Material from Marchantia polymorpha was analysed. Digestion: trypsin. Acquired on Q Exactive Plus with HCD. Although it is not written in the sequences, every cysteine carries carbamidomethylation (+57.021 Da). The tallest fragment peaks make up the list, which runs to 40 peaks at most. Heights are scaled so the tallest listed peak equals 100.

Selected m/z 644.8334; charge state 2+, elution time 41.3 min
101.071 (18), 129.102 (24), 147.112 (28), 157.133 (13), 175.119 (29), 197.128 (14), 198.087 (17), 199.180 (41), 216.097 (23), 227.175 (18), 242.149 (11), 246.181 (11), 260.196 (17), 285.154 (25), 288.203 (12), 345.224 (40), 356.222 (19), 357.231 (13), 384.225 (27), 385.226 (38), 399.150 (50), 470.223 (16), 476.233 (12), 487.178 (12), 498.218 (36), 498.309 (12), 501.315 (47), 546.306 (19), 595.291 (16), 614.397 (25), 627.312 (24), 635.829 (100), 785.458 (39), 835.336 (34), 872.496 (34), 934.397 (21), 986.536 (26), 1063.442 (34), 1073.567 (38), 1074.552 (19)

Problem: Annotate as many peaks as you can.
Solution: {"101.071": "a1", "175.119": "y1", "198.087": "b2-18", "216.097": "b2", "285.154": "int(GNL)", "288.203": "y2", "345.224": "y3", "384.225": "int(NLGV)", "487.178": "b5-17", "501.315": "y5", "614.397": "y6", "635.829": "parent-18^2", "785.458": "y8", "872.496": "y9", "986.536": "y10", "1073.567": "y11"}

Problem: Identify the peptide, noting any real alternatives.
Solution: QSSNSGNLGVGLR, probable; QSSNSGNIGVGLR, unlikely